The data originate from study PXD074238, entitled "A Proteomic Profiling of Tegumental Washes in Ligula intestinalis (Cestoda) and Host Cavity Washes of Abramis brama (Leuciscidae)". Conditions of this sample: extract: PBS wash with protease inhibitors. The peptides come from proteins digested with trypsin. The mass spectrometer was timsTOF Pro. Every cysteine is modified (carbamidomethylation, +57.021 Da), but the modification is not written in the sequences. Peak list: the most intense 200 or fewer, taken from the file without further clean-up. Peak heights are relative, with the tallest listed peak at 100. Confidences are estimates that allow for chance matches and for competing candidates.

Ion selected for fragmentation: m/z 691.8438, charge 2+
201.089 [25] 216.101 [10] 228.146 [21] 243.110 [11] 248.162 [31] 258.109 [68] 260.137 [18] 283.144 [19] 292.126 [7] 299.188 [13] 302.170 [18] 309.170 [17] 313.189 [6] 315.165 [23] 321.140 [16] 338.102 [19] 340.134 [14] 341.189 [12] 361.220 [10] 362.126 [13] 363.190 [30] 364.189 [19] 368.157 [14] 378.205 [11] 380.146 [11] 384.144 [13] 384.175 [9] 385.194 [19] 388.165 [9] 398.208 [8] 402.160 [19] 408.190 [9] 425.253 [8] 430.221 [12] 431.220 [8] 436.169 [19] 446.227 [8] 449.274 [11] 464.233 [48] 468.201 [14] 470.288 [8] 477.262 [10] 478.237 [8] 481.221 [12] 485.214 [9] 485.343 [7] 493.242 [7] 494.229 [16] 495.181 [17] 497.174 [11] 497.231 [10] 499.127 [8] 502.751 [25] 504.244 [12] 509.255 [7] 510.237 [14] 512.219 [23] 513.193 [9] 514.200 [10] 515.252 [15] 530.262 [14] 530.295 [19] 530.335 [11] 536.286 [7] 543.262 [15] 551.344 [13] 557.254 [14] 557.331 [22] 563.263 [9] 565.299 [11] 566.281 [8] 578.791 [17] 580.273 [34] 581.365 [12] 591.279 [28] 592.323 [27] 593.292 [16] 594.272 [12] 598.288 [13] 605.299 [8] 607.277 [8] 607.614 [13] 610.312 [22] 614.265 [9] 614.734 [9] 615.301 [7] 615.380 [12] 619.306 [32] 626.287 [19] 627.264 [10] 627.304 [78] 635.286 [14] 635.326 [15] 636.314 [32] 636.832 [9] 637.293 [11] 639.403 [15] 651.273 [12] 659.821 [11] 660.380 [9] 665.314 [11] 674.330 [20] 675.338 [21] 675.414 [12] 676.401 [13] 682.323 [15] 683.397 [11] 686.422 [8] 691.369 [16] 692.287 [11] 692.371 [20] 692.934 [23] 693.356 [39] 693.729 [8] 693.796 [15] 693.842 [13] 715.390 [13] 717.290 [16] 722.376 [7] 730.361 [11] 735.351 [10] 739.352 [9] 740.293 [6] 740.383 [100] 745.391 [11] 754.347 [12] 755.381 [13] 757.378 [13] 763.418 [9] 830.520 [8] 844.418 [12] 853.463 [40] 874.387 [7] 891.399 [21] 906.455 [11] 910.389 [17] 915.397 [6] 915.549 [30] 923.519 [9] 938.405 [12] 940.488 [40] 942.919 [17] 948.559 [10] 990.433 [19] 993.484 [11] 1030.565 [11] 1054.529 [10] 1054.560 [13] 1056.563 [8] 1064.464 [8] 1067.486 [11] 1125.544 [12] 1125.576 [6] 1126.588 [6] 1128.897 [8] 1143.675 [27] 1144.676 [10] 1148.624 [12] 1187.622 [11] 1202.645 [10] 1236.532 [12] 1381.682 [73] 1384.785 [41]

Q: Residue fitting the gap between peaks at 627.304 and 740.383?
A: Gap of 113.079 observed, consistent with residue mass 113.084 for leucine or isoleucine (L/I).

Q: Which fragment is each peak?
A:
m/z 248.162: y2+ +TK
m/z 363.190: y3+ +D
m/z 464.233: y4+ +T
m/z 627.304: y5+ +Y
m/z 740.383: y6+ +L
m/z 853.463: y7+ +I
m/z 940.488: y8+ +S
m/z 1054.560: y9+ +N
m/z 1125.576: y10+ +A
m/z 258.109: b3+ +GAE
m/z 446.227: y4-H2O+
m/z 722.376: y6-H2O+
m/z 619.306: y11-NH3++
m/z 512.219: b6-H2O+
m/z 513.193: b6-NH3+
m/z 626.287: b7-NH3+
m/z 739.352: b8-NH3+
m/z 315.165: int. NSI
m/z 378.205: int. LYT
m/z 380.146: int. YTD
m/z 402.160: int. EANS
m/z 1126.588: y10+ 13C

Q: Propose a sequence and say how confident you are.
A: GAEANSILYTDTK, probability 99%